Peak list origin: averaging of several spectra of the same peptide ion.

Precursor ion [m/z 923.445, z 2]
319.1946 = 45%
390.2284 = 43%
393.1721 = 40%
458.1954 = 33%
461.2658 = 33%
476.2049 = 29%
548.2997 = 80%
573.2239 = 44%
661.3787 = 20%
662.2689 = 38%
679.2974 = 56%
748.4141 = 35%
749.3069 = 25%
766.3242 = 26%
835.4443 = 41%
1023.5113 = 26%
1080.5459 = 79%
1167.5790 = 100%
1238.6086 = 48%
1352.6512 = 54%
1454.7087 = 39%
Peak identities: 319.1946 [y3], 390.2284 [y4], 393.1721 [b4], 461.2658 [y5], 476.2049 [b5-H2O], 548.2997 [y6], 661.3787 [y7], 662.2689 [b7-NH3], 679.2974 [b7], 748.4141 [y8], 749.3069 [b8-NH3], 766.3242 [b8], 835.4443 [y9], 1023.5113 [y11], 1080.5459 [y12], 1167.5790 [y13], 1238.6086 [y14], 1352.6512 [y15]
Candidates, best first:
1) AGYTTNASGTSSSISAATAK (secure)
Modified residues: none
Elemental formula: C75H124N22O32
Calculated monoisotopic mass: 1844.8752 Da
Intensity explained: 88%
Stretches of unproven order: A1-T4, T10-S11, T18-K20

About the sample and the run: The sample was sourced from Zea mays. Fragmented using CID.